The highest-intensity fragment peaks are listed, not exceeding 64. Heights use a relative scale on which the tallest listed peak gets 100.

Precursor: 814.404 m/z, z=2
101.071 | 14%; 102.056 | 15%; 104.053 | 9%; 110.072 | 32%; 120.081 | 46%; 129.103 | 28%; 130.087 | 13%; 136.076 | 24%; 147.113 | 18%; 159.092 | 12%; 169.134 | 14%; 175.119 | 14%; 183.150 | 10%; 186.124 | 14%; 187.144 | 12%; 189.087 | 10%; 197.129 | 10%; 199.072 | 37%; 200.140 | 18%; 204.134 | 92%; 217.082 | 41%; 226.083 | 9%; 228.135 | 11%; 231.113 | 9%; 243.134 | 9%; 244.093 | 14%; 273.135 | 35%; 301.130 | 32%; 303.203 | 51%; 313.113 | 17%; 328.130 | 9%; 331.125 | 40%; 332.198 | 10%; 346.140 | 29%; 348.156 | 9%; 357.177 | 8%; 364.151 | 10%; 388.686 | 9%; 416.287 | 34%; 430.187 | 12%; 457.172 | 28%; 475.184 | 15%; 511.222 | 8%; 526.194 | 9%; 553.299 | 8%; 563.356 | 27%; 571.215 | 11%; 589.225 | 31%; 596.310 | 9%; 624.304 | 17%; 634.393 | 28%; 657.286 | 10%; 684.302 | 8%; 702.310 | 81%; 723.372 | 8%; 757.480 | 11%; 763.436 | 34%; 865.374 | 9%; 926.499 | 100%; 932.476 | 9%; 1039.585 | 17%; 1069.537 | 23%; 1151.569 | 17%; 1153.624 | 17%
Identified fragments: 147.113 -> y1 +K, 204.134 -> y2 +G, 303.203 -> y3 +V, 416.287 -> y4 +L, 563.356 -> y5 +F, 634.393 -> y6 +A, 763.436 -> y7 +E, 926.499 -> y8 +Y, 1039.585 -> y9 +I, 1153.624 -> y10 +N, 346.140 -> b3 +[-17.0265]-QFS, 475.184 -> b4 +E, 589.225 -> b5 +N, 702.310 -> b6 +I, 865.374 -> b7 +Y, 129.103 -> y1-H2O, 130.087 -> y1-NH3, 186.124 -> y2-H2O, 328.130 -> b3-H2O, 457.172 -> b4-H2O, 571.215 -> b5-H2O, 684.302 -> b6-H2O, 231.113 -> a2, 189.087 -> int(SE-CO), 199.072 -> int(SE-H2O), 200.140 -> int(NI-CO), 217.082 -> int(SE), 226.083 -> int(EN-H2O), 228.135 -> int(NI), 244.093 -> int(EN), 313.113 -> int(SEN-H2O), 331.125 -> int(SEN), 332.198 -> int(AFL), 348.156 -> int(EAF), 357.177 -> int(ENI), 364.151 -> int(FSE), 511.222 -> int(YEAF), 101.071 -> immonium Q, 102.056 -> immonium E, 120.081 -> immonium F, 136.076 -> immonium Y
Potential peptides:
- [-17.0265]-QFSENIYEAFLVGK (prob. 99%)
Modifications: cyclisation to pyroglutamate on the N-terminus; Chemical formula: C77H110N16O23; Theoretical neutral mass: 1626.7930 Da; Bond coverage: 11 of 13; Protein's organism: Homo sapiens; Precursor neutral mass: 1626.793 Da

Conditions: This sample is of Homo sapiens origin. Conditions of this sample: material: kidney tissue; method: LC-MS/MS, Q Exactive HF. Proteins were proteolysed with trypsin. Fragmentation mode: HCD.